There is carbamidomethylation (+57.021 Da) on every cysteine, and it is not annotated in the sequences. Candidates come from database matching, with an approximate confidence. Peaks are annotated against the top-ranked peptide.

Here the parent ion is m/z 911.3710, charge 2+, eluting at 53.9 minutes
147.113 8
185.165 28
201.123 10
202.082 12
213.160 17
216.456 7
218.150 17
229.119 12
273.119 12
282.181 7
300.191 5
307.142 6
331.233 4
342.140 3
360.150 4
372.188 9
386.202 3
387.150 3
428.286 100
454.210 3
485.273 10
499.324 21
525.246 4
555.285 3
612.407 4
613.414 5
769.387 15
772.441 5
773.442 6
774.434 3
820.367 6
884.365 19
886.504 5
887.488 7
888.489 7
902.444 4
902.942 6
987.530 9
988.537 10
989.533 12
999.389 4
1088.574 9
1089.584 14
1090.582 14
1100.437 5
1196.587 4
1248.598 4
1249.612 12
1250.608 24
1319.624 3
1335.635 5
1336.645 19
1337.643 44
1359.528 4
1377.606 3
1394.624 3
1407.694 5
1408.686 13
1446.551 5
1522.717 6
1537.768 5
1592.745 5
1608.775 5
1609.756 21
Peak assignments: 147.113 y1+ +K; 307.142 y2+ +C; 454.210 y3+ +F; 525.246 y4+ +A; 884.365 y7+ +PDM(ox); 999.389 y8+ +D; 1100.437 y9+ +T; 1359.528 y12+ +GSD; 1446.551 y13+ +S; 229.119 b2+ +EV; 820.367 y7-CH4SO+; 201.123 a2+
Suggested sequence: EVFSGSDTDPDM(ox)AFCK [90%]
Modified residues: oxidation on M12 | Chemical formula: C76H112N18O30S2 | Mass error: +2.3 ppm | Bonds covered: 10 of 15 | Species: Bos taurus | Neutral mass: 1820.727 Da | Order taken from the database: E1-V2, G5-D7, P10-M12

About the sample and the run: Sample from Bos taurus. The sample: material: testes parenchyma. The protein sample was treated with trypsin for digestion. Instrument: Q Exactive (fragmentation by HCD).